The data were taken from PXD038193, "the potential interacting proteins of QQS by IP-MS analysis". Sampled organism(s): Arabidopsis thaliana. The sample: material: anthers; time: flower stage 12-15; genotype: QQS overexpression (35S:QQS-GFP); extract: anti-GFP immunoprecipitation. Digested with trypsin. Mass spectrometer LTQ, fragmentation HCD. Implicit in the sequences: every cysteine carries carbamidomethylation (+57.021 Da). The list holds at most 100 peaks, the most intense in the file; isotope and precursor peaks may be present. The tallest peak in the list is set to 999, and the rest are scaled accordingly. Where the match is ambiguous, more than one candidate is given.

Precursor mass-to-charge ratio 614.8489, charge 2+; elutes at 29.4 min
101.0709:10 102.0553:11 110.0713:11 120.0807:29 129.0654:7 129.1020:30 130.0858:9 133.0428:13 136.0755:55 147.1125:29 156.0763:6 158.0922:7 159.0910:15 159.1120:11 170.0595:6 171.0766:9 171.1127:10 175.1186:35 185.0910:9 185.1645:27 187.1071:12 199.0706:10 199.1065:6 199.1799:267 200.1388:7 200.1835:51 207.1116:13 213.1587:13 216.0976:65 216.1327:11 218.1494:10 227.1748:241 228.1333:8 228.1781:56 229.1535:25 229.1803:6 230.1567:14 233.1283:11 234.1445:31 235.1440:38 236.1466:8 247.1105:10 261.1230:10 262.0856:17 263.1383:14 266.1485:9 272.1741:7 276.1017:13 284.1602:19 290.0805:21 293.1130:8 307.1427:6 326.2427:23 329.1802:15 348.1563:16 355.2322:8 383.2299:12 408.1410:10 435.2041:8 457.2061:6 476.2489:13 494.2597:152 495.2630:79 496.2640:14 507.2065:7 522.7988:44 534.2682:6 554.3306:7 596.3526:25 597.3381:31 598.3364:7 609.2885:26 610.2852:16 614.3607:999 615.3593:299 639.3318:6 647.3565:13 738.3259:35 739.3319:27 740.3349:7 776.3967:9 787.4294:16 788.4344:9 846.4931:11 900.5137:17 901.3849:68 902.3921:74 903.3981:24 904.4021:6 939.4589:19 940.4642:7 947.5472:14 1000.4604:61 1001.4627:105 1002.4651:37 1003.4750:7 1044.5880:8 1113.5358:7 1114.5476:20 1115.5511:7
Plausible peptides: {"TNIINNVEIAK": "90%"}
Formula: C53H93N15O18
Monoisotopic mass: 1227.6823 Da
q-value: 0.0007
Observed mass: 1227.683 Da
Residues whose order the peaks leave open: T1-N2, N5-I9
Peak labels: 216.0976 = b2 | 129.1020 = y1-H2O | 147.1125 = y1 | 900.5137 = y8 | 787.4294 = y7 | 329.1802 = b3 | 102.0553 = E immonium | 199.0706 = b2-NH3 | 218.1494 = y2 | 130.0858 = y1-NH3 | 788.4344 = y7 isotope | 200.1388 = y2-H2O